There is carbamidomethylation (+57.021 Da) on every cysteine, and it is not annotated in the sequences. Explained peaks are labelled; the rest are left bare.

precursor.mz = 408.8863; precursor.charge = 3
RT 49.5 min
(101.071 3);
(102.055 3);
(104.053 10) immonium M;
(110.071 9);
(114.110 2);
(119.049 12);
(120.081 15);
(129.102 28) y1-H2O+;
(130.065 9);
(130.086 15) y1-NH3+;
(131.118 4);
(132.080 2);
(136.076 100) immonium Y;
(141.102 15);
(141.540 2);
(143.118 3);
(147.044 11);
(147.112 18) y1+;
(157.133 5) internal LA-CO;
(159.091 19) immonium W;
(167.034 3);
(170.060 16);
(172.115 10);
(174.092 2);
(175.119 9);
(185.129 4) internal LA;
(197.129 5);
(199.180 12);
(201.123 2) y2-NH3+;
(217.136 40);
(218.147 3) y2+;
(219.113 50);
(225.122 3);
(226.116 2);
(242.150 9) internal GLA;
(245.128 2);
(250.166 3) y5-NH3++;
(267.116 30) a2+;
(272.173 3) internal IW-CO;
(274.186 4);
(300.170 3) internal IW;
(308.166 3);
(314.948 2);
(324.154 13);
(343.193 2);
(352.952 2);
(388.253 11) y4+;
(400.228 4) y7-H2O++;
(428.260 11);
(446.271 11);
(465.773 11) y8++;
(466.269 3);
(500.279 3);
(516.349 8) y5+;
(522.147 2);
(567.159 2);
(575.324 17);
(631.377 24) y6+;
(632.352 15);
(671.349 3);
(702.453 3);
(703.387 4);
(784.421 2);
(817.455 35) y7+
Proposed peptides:
- YMIWDKGLAK (prob. 99%)
Modified residues: none | Calculated mass: 1223.6373 Da | Error: -0.2 ppm | Backbone bonds with an ion: 7 of 9 | Protein: GLIPR1-like protein 1 (GLIPR1L1, Q6UWM5) | Location: 57-66 | Order not fixed by the main ion series: Y1-M2, G7-L8

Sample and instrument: Taxon: Homo sapiens. Sample conditions: material: ejaculated spermatozoa. Enzymatic digestion was performed using trypsin. Peptides were fragmented with HCD.